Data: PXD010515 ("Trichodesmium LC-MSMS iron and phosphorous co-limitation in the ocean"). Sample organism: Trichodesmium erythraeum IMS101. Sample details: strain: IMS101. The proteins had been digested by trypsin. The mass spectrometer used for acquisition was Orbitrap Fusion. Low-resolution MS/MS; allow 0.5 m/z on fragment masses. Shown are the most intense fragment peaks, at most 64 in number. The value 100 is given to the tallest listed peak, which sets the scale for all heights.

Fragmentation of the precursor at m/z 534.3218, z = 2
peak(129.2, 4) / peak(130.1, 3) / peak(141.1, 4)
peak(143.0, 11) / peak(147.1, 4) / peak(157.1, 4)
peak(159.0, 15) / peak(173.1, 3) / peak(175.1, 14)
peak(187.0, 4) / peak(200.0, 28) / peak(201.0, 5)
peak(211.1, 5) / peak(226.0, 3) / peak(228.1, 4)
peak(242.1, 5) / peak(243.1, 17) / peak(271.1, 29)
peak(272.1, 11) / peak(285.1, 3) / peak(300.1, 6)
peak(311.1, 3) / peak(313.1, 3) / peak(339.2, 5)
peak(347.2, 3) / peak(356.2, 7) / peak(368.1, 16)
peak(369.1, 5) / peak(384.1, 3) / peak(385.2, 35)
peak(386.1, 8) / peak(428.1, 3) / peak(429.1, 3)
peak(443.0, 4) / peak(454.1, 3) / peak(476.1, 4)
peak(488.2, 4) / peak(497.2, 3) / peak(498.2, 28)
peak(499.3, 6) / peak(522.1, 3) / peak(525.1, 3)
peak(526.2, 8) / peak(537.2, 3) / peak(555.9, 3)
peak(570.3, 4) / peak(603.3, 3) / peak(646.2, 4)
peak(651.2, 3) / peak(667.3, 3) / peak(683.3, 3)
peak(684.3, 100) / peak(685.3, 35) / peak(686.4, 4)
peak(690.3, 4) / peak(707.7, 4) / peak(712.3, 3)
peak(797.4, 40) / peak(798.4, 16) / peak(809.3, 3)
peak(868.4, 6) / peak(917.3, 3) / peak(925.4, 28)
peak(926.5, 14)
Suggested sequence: AAGAIWIPLR
Probability correct: 99%
Modifications: none | Molecular formula: C51H82N14O11 | Protein: inositol-phosphate phosphatase (Tery_4756, Q10VL4) | Protein's organism: Trichodesmium erythraeum | Order not fixed by the main ion series: P8-L9
Fragment annotation:
peak(129.2, 4) = unassigned / peak(130.1, 3) = unassigned / peak(141.1, 4) = unassigned
peak(143.0, 11) = b2 / peak(147.1, 4) = unassigned / peak(157.1, 4) = y1-H2O
peak(159.0, 15) = W immonium / peak(173.1, 3) = unassigned / peak(175.1, 14) = y1
peak(187.0, 4) = unassigned / peak(200.0, 28) = b3 / peak(201.0, 5) = unassigned
peak(211.1, 5) = unassigned / peak(226.0, 3) = unassigned / peak(228.1, 4) = unassigned
peak(242.1, 5) = unassigned / peak(243.1, 17) = a4 / peak(271.1, 29) = b4
peak(272.1, 11) = unassigned / peak(285.1, 3) = unassigned / peak(300.1, 6) = unassigned
peak(311.1, 3) = unassigned / peak(313.1, 3) = unassigned / peak(339.2, 5) = unassigned
peak(347.2, 3) = unassigned / peak(356.2, 7) = a5 / peak(368.1, 16) = y3-NH3
peak(369.1, 5) = y3-NH3 isotope / peak(384.1, 3) = b5 / peak(385.2, 35) = y3
peak(386.1, 8) = y3 isotope / peak(428.1, 3) = unassigned / peak(429.1, 3) = unassigned
peak(443.0, 4) = unassigned / peak(454.1, 3) = unassigned / peak(476.1, 4) = unassigned
peak(488.2, 4) = unassigned / peak(497.2, 3) = unassigned / peak(498.2, 28) = y4
peak(499.3, 6) = y4 isotope / peak(522.1, 3) = unassigned / peak(525.1, 3) = unassigned
peak(526.2, 8) = unassigned / peak(537.2, 3) = unassigned / peak(555.9, 3) = unassigned
peak(570.3, 4) = b6 / peak(603.3, 3) = unassigned / peak(646.2, 4) = unassigned
peak(651.2, 3) = unassigned / peak(667.3, 3) = y5-NH3 / peak(683.3, 3) = b7
peak(684.3, 100) = y5 / peak(685.3, 35) = y5 isotope / peak(686.4, 4) = unassigned
peak(690.3, 4) = unassigned / peak(707.7, 4) = unassigned / peak(712.3, 3) = unassigned
peak(797.4, 40) = y6 / peak(798.4, 16) = y6 isotope / peak(809.3, 3) = unassigned
peak(868.4, 6) = y7 / peak(917.3, 3) = unassigned / peak(925.4, 28) = y8
peak(926.5, 14) = y8 isotope